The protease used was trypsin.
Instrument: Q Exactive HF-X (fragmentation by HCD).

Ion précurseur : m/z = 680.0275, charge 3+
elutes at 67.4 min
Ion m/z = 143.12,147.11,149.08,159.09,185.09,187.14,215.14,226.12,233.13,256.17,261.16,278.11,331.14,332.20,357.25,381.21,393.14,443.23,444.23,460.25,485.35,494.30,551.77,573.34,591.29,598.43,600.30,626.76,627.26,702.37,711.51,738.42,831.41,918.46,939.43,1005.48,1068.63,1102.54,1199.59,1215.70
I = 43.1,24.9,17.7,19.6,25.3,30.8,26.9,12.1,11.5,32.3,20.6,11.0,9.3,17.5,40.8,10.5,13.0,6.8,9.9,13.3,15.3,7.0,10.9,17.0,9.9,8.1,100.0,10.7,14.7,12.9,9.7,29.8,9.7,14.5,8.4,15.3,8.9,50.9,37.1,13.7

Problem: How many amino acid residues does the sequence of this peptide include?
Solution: Its length is 17 residues.

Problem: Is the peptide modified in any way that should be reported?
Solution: Modifications to report: none.

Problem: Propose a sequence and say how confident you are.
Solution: GLYNDPYFNNEIIKPLK
Posterior probability: 99%

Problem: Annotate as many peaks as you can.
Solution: y1 147.11; y3 357.25; y4 485.35; y5 598.43; y6 711.51; y9 1068.63; y10 1215.70; y12++ 738.42; a2 143.12; internal YND 393.14

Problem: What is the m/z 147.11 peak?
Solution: The ion y1 gives the peak at m/z 147.11; it corresponds to the last residue (K), charge 1+.

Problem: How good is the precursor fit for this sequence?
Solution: Error +1.7 ppm vs. calculated m/z 680.0263.

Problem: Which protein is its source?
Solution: ABC transporter E family member 1, putative (PF3D7_1368200, Q8I6Z4), residues 454 to 470.